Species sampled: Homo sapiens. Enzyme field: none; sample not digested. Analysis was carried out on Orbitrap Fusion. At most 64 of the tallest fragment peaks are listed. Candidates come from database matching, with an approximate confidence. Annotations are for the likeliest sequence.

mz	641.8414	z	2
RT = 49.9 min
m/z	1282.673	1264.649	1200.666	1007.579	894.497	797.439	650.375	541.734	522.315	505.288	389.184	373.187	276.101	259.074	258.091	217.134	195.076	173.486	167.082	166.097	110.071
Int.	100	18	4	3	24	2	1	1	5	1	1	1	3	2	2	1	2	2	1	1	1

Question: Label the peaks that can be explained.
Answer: {"y4": 522.315, "y5": 650.375, "y6": 797.439, "y7": 894.497, "y8": 1007.579, "b2": 276.101, "b3": 389.184, "y4-17": 505.288, "b2-18": 258.091, "b2-17": 259.074, "precursor": 1282.673, "PFQ internal": 373.187, "H immonium": 110.071}

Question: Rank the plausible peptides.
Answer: QM(+15.99)IPFQPRHL
Certainty: very high, 99%

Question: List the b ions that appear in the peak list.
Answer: b2 and b3.

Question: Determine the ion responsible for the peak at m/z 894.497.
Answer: What appears at m/z 894.497 is y7, namely the last 7 residues (PFQPRHL), charge 1+.

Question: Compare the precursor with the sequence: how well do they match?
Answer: Computed m/z 641.8399, giving +2.4 ppm error.

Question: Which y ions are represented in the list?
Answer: y4, y5, y6, y7 and y8.